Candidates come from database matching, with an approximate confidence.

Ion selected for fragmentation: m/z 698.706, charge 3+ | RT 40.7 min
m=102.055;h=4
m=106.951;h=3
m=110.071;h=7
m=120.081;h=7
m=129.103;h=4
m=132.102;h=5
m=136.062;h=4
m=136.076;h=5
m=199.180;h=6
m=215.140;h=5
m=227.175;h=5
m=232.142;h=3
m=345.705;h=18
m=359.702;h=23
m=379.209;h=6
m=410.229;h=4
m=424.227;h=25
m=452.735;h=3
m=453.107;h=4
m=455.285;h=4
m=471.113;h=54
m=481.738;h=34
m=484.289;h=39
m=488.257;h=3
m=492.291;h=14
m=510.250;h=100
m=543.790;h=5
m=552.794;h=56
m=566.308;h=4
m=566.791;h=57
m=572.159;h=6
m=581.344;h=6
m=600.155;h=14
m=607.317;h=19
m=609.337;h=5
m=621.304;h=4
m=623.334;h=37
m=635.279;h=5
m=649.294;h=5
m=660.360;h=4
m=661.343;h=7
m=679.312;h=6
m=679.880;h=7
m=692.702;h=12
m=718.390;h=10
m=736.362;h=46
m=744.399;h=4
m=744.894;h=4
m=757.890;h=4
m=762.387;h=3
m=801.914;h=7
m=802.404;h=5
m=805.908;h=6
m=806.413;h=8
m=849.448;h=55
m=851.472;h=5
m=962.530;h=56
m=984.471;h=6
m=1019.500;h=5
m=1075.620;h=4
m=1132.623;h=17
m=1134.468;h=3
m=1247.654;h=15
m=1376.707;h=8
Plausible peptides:
* DRVIPHEDGILLEDIFGR 0.50
* DRVIPHEDGLLLEDIFGR 0.50
Leucine and isoleucine cannot be told apart here.
Neutral mass: 2093.096 Da
Fragment assignments (top candidate): 102.06 is immonium E; 110.07 is immonium H; 120.08 is immonium F; 199.18 is internal IL-28; 227.18 is internal IL; 232.14 is y2; 359.70 is b6^2+; 379.21 is y3; 424.23 is b7^2+; 481.74 is b8^2+; 484.29 is b4; 492.29 is y4; 510.25 is b9^2+; 566.79 is b10^2+; 581.34 is b5; 607.32 is y5; 623.33 is b11^2+; 649.29 is internal PHEDGI; 660.36 is y17^3+; 679.88 is b12^2+; 692.70 is prec-18^3+; 718.39 is b6; 736.36 is y6; 744.40 is b13^2+; 744.89 is b13^2+ isotope; 801.91 is b14^2+; 805.91 is y14^2+; 806.41 is y14^2+ isotope; 849.45 is y7; 962.53 is y8; 1019.50 is b9; 1075.62 is y9; 1132.62 is y10; 1247.65 is y11; 1376.71 is y12

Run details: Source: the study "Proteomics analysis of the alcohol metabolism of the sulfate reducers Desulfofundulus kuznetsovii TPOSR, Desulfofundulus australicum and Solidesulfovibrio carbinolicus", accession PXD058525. Experimental condition: organism: Desulfofundulus kuznetsovii; strain: TPOSR; material: cells; genotype: wild type; treatment: electron donor: lactate (control); dose: 20 mM; time: mid-exponential phase; setting: 55 °C. Enzymatic digestion was performed using trypsin. Tandem mass spectra were obtained on Orbitrap Exploris 480 by means of HCD fragmentation.